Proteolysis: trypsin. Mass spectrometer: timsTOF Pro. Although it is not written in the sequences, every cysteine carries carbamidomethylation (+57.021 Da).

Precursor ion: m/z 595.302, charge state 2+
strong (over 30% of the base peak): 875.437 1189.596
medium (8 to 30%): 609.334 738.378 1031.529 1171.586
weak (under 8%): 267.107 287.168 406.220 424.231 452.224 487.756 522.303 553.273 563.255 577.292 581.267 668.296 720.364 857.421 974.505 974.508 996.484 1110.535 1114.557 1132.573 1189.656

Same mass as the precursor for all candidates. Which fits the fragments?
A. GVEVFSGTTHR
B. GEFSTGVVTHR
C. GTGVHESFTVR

C
Per candidate, the matched b and y ions number 1 for A, 1 for B and 11 for C.

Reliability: 99%
Annotated peaks: 1189.60 [precursor], 875.44 [y7], 738.38 [y6], 609.33 [y5], 1031.53 [y9], 1132.57 [y10], 452.22 [b5], 424.23 [a5], 581.27 [b6], 487.76 [y8++], 522.30 [y4], 720.36 [y6-H2O], 857.42 [y7-H2O], 563.26 [b6-H2O], 553.27 [a6], 267.11 [internal HE], 974.51 [y8], 1114.56 [y10-H2O], 668.30 [b7]